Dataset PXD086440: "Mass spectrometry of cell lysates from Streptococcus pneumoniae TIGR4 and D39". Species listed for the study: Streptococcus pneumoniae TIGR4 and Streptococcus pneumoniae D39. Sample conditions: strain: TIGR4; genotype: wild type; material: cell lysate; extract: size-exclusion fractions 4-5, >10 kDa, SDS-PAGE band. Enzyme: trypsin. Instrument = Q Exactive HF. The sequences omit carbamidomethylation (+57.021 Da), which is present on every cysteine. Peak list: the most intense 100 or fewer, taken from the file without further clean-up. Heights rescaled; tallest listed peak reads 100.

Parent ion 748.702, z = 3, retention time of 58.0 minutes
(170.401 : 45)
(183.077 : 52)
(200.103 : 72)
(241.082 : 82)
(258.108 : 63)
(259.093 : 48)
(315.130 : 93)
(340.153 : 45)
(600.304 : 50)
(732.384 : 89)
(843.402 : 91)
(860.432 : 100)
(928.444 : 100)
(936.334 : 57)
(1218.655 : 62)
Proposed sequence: AQDIKNEEVEEVQEEEVVK (confidence 0.90)
Formula: C94H154N24O39
Monoisotopic mass: 2243.0805 Da
Residues the ladder does not order: A1-Q2, I4-E8, V9-V12, E14-K19
Peak identities:
m/z 183.077: b2-NH3
m/z 200.103: b2
m/z 241.082: internal EE-H2O
m/z 258.108: internal QE
m/z 259.093: internal EE
m/z 315.130: b3
m/z 600.304: y10-H2O²⁺
m/z 732.384: y6
m/z 843.402: y7-NH3
m/z 860.432: y7
m/z 928.444: b8